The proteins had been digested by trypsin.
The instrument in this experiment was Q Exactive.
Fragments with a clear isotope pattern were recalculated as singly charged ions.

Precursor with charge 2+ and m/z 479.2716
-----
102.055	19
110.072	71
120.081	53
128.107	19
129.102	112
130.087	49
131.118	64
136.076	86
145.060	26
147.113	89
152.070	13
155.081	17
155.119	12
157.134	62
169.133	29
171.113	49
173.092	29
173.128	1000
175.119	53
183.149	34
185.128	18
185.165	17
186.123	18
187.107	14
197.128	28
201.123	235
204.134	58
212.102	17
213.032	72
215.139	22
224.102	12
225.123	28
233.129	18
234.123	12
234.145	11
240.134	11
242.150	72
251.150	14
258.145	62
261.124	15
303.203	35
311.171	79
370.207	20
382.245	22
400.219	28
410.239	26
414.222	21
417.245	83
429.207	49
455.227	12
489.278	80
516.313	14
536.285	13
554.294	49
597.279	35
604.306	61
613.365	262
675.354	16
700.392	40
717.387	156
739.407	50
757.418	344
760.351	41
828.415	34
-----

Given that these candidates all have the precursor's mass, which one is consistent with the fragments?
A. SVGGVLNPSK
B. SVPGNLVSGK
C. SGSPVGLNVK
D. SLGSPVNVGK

SLGSPVNVGK, option D. Matched fragment ions of the b and y series: 4 for A, 4 for B, 2 for C and 10 for D.

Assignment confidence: very strong
Annotated peaks:
m/z 173.128: a2
m/z 757.418: y8
m/z 613.365: y6
m/z 201.123: b2
m/z 129.102: y1-H2O
m/z 147.113: y1
m/z 417.245: y4
m/z 311.171: int(PVN)
m/z 258.145: b3
m/z 204.134: y2
m/z 739.407: y8-H2O
m/z 130.087: y1-NH3
m/z 171.113: int(LG)
m/z 700.392: y7
m/z 303.203: y3
m/z 169.133: int(PV-CO)
m/z 197.128: int(PV)
m/z 400.219: y4-NH3
m/z 410.239: int(PVNV)
m/z 145.060: int(GS)
m/z 370.207: y8-H2O++
m/z 186.123: y2-H2O
m/z 187.107: y2-NH3
m/z 516.313: y5
m/z 240.134: b3-H2O